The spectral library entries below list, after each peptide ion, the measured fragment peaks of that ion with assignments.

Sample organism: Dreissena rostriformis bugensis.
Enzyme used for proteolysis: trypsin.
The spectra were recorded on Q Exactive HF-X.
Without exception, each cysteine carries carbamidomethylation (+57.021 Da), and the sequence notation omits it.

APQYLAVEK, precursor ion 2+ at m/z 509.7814
101.071 | 31 = immonium Q
102.055 | 20 = immonium E
110.072 | 40
115.087 | 15
120.081 | 53
129.102 | 61 = y1-H2O
130.086 | 20 = y1-NH3
136.076 | 29 = immonium Y
141.102 | 45 = a2
147.113 | 45 = y1
157.134 | 65
158.093 | 10
169.097 | 22 = b2
173.129 | 21
175.119 | 59
185.129 | 35
187.144 | 99
197.129 | 11
199.182 | 12
201.123 | 16
215.139 | 43
217.082 | 15
226.119 | 42
239.114 | 13
252.109 | 11
258.145 | 20 = y2-H2O
276.155 | 17 = y2
296.196 | 10
340.160 | 12
363.136 | 12
375.226 | 13 = y3
388.189 | 11
389.183 | 11 = int PQY
418.203 | 33
431.238 | 10
446.261 | 18 = y4
449.224 | 18
459.221 | 13
465.751 | 14 = y8-NH3^2
474.265 | 32 = y8^2
477.221 | 49
519.293 | 13
527.296 | 15
533.230 | 21
548.255 | 19
559.348 | 17 = y5
573.300 | 10 = b5
590.304 | 11
591.278 | 43
640.385 | 19
662.360 | 15
664.272 | 10
690.323 | 11
704.361 | 42
717.367 | 11
721.292 | 75
722.409 | 37 = y6
753.461 | 16
802.408 | 10
803.412 | 40
833.398 | 57
850.468 | 22 = y7
868.361 | 100
981.444 | 26
Conf.: 99%

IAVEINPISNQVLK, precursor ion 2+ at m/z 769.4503
120.081 | 11
129.102 | 19 = y1-H2O
130.065 | 8
136.076 | 47
143.118 | 16
147.113 | 15 = y1
157.134 | 14 = a2
159.092 | 34
171.113 | 24
175.119 | 21
183.113 | 8
183.149 | 8
185.129 | 59 = b2
200.140 | 28
201.123 | 12
207.113 | 15
228.134 | 27
229.117 | 26
235.108 | 12
239.176 | 9
260.196 | 8 = y2
274.186 | 9
284.197 | 28 = b3
296.161 | 9
300.155 | 21 = int AVE
325.188 | 11 = int INP
341.220 | 9 = int QVL
342.211 | 9
349.151 | 26
385.244 | 12 = a4
391.195 | 9
413.239 | 39 = b4
434.241 | 9
449.775 | 11 = y8^2
462.233 | 9
490.227 | 8
540.278 | 9 = int PISNQ
561.299 | 33
601.365 | 8 = y5
639.347 | 12 = int PISNQV
667.824 | 15
668.321 | 23
688.400 | 28 = y6
724.360 | 45
727.335 | 7
853.406 | 28
898.536 | 100 = y8
952.438 | 8
969.477 | 11
995.545 | 8 = y9-NH3
1012.578 | 48 = y9
1039.478 | 17
1040.487 | 18
1067.544 | 9
1125.663 | 21 = y10
1140.545 | 9
1141.536 | 13
1195.665 | 8
1196.656 | 13
1220.587 | 9
1237.588 | 13
1238.591 | 20
1254.704 | 16 = y11
1309.751 | 11
Conf.: 99%